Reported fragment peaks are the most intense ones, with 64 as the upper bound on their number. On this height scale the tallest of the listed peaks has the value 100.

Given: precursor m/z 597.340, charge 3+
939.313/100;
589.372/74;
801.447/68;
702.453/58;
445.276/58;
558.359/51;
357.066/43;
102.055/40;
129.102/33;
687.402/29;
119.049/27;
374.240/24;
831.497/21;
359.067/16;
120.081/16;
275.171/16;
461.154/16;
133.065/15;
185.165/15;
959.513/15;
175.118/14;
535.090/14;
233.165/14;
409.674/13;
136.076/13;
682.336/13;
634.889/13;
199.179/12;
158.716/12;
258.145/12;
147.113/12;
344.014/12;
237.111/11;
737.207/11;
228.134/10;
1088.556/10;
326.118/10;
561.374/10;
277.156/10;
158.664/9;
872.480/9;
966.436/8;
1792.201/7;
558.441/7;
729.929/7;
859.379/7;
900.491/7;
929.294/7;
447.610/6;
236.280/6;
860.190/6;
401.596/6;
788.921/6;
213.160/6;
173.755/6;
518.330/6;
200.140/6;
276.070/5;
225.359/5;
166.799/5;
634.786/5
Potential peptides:
* KIYLAIESANELAVQK, probability 99%
Modified residues: none; Theoretical neutral mass: 1788.9985 Da; Matched intensity: 53%; Backbone bonds with an ion: 12 of 15; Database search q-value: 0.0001; Species: Homo sapiens; Observed mass: 1788.998 Da
Peaks accounted for:
939.313/100 none;
589.372/74 b5;
801.447/68 y7;
702.453/58 b6;
445.276/58 y4;
558.359/51 y5;
357.066/43 none;
102.055/40 E immonium;
129.102/33 y1-H2O;
687.402/29 y6;
119.049/27 none;
374.240/24 y3;
831.497/21 b7;
359.067/16 none;
120.081/16 none;
275.171/16 y2;
461.154/16 none;
133.065/15 none;
185.165/15 none;
959.513/15 y9;
175.118/14 none;
535.090/14 none;
233.165/14 none;
409.674/13 none;
136.076/13 Y immonium;
682.336/13 none;
634.889/13 none;
199.179/12 none;
158.716/12 none;
258.145/12 y2-NH3;
147.113/12 y1;
344.014/12 none;
237.111/11 none;
737.207/11 none;
228.134/10 VQ internal;
1088.556/10 y10;
326.118/10 none;
561.374/10 a5;
277.156/10 IY internal;
158.664/9 none;
872.480/9 y8;
966.436/8 none;
1792.201/7 none;
558.441/7 none;
729.929/7 none;
859.379/7 none;
900.491/7 none;
929.294/7 none;
447.610/6 none;
236.280/6 none;
860.190/6 none;
401.596/6 none;
788.921/6 none;
213.160/6 none;
173.755/6 none;
518.330/6 b4;
200.140/6 VQ-CO internal;
276.070/5 none;
225.359/5 none;
166.799/5 none;
634.786/5 none

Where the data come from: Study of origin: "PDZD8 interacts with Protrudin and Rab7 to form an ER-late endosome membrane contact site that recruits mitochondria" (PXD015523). The biological material was derived from Homo sapiens. Experimental condition: strain: HCT116; material: cells; treatment: DSP crosslinking; extract: immunoprecipitation, on-bead tryptic digest. The protein sample was treated with trypsin for digestion. What were the spectra measured on? Q Exactive Plus. Fragment m/z values are singly charged equivalents where a charge could be assigned, and as recorded otherwise.